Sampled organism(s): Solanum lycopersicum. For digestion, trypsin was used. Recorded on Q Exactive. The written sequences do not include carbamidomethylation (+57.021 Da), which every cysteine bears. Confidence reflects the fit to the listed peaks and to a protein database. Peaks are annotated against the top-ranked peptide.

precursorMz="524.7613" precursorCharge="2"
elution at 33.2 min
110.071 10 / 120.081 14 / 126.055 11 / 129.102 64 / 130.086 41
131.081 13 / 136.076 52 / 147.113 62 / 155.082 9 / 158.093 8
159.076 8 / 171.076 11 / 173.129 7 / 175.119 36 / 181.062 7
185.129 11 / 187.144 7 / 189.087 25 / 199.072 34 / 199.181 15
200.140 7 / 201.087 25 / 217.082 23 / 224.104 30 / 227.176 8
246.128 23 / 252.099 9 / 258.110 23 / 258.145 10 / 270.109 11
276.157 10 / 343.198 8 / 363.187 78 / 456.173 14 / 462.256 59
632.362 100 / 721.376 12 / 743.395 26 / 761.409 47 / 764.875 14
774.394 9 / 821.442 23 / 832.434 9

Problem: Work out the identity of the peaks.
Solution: y1-H2O 129.10 | y1-NH3 130.09 | internal SA-CO 131.08 | y1 147.11 | internal SA 159.08 | a2 189.09 | b2-H2O 199.07 | internal AE 201.09 | b2 217.08 | internal AEG 258.11 | y2-H2O 258.15 | b3-H2O 270.11 | y2 276.16 | y3 363.19 | b5-H2O 456.17 | y4 462.26 | y6 632.36 | y7-H2O 743.40 | y7 761.41 | y8 832.43

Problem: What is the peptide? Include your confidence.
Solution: ESAEGIVSEK (99%)

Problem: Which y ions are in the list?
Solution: y1, y2, y3, y4, y6, y7 and y8.